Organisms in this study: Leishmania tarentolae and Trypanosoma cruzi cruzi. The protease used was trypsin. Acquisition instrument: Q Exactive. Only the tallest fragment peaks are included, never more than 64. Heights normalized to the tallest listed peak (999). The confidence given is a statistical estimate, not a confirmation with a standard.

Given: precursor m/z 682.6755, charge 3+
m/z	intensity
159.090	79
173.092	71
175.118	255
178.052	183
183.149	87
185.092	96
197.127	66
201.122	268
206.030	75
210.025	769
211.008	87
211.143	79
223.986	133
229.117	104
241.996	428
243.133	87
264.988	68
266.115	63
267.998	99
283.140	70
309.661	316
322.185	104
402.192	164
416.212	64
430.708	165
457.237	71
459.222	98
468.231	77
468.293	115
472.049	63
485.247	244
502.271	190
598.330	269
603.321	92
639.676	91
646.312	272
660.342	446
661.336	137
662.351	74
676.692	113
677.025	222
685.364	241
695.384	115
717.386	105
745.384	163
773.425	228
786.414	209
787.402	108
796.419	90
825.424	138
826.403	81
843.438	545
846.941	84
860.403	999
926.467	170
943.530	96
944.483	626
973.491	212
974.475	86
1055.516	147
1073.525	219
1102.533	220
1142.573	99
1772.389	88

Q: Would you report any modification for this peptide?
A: No, there is none to report.

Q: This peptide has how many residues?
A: The peptide is 17 residues long.

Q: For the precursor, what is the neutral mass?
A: Computed: 2045.005 Da. Method: (m/z − 1.00728) × 3.

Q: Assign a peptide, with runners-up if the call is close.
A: MRNPFVDLETGTSLYFR
ID confidence: 99%

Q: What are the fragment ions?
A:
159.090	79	none
173.092	71	none
175.118	255	y1
178.052	183	none
183.149	87	none
185.092	96	none
197.127	66	none
201.122	268	internal SL
206.030	75	none
210.025	769	none
211.008	87	none
211.143	79	none
223.986	133	none
229.117	104	internal DL
241.996	428	none
243.133	87	y3 2+
264.988	68	none
266.115	63	none
267.998	99	none
283.140	70	none
309.661	316	none
322.185	104	y2
402.192	164	b3
416.212	64	none
430.708	165	b7 2+
457.237	71	none
459.222	98	internal PFVD
468.231	77	y3-NH3
468.293	115	none
472.049	63	none
485.247	244	y3
502.271	190	none
598.330	269	y4
603.321	92	none
639.676	91	none
646.312	272	b5
660.342	446	none
661.336	137	none
662.351	74	none
676.692	113	none
677.025	222	none
685.364	241	y5
695.384	115	none
717.386	105	a6
745.384	163	b6
773.425	228	none
786.414	209	y6
787.402	108	none
796.419	90	none
825.424	138	y7-H2O
826.403	81	y7-NH3
843.438	545	y7
846.941	84	none
860.403	999	b7
926.467	170	y8-H2O
943.530	96	none
944.483	626	y8
973.491	212	b8
974.475	86	none
1055.516	147	y9-H2O
1073.525	219	y9
1102.533	220	b9
1142.573	99	none
1772.389	88	none

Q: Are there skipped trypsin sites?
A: Yes; the enzyme missed 1, after R2.